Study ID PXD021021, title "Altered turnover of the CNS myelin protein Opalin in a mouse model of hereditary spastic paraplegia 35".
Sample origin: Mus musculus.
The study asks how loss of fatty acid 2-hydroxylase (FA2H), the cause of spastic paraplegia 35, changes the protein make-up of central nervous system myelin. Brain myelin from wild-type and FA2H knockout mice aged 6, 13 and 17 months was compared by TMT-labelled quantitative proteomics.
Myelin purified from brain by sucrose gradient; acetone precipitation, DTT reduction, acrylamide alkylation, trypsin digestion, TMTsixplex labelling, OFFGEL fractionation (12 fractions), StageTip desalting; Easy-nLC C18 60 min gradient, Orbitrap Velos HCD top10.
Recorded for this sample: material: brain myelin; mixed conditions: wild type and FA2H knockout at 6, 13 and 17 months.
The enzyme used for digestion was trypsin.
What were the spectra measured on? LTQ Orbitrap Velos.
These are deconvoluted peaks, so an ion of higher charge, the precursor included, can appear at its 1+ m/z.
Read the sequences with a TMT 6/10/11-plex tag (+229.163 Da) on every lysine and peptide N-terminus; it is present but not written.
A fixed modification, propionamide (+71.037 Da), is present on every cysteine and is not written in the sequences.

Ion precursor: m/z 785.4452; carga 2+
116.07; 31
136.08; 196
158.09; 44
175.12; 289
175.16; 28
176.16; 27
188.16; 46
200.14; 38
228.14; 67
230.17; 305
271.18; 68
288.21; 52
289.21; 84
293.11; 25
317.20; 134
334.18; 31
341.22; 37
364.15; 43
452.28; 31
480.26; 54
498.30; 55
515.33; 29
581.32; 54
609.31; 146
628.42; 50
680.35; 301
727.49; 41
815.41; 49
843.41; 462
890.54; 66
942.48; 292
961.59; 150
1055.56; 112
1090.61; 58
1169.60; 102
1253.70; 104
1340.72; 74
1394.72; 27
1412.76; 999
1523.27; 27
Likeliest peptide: SYEAYVLNIIR (high)
Mods: only the fixed ones
Calculated mass: 1568.8765 Da
Share of listed intensity explained: 74%
Bond coverage: 10 of 10
Protein match: Sodium/potassium-transporting ATPase subunit beta-1 (Atp1b1, P14094)
Measured neutral mass: 1568.876 Da
Order not fixed by the main ion series: none
Fragment matches: 136.08 is imm Y | 158.09 is y1-NH3 | 175.12 is y1 | 200.14 is internal-LN-CO | 228.14 is internal-LN | 230.17 is whole tag | 271.18 is y2-NH3 | 288.21 is y2 | 289.21 is a1 | 293.11 is internal-YE | 317.20 is b1 | 334.18 is internal-AYV | 341.22 is internal-LNI | 364.15 is internal-YEA | 452.28 is a2 | 480.26 is b2 | 498.30 is y4-NH3 | 515.33 is y4 | 581.32 is a3 | 609.31 is b3 | 628.42 is y5 | 680.35 is b4 | 727.49 is y6 | 815.41 is a5 | 843.41 is b5 | 890.54 is y7 | 942.48 is b6 | 961.59 is y8 | 1055.56 is b7 | 1090.61 is y9 | 1169.60 is b8 | 1253.70 is y10